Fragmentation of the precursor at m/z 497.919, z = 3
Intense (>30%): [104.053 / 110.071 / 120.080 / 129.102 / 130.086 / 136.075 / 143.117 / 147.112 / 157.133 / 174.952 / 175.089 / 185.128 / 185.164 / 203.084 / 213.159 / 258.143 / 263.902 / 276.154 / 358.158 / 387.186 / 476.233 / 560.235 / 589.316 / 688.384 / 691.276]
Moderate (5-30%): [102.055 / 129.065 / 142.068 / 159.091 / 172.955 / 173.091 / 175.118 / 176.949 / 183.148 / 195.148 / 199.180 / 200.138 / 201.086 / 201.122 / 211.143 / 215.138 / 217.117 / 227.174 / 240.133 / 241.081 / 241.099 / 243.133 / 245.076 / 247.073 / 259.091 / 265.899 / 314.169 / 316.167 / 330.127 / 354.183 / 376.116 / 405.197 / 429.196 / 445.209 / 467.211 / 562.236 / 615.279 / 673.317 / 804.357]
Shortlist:
  MALEDMIVLAEEK, near certain, 99%
Modified residues: none | Chemical formula: C64H110N14O22S2 | Monoisotopic mass: 1490.7361 Da | Explained intensity: 71% | Bond coverage: 11 of 12 | Source protein: T-complex protein 1 subunit gamma (bma-cct-3, A0A0K0IYP4) | Species: Brugia malayi | Residues whose order the peaks leave open: M1-A2
Interpreted peaks:
- imm(E), 102.055
- imm(M), 104.053
- y1-H2O, 129.102
- y1-NH3, 130.086
- y1, 147.112
- internal AL-CO, 157.133
- internal AE-CO, 173.091
- a2, 175.089
- internal AL, 185.128
- internal IV-CO, 185.164
- internal AE, 201.086
- b2, 203.084
- internal IV, 213.159
- internal LE-CO, 215.138
- internal EE-H2O, 241.081
- internal LE, 243.133
- internal ED, 245.076
- internal DM, 247.073
- y2-H2O, 258.143
- internal EE, 259.091
- y2, 276.154
- internal ALE, 314.169
- b3, 316.167
- internal AEE, 330.127
- internal LED, 358.158
- internal EDM, 376.116
- y3-H2O, 387.186
- y3, 405.197
- internal ALED, 429.196
- b4, 445.209
- y4, 476.233
- b5, 560.235
- y5, 589.316
- y6, 688.384
- b6, 691.276
- b7, 804.357

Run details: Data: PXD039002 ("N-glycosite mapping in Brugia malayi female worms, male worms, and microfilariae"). The sample analysed here came from Brugia malayi. Digestion: trypsin. The peptide ions were fragmented by HCD; the mass spectrometer was Q Exactive.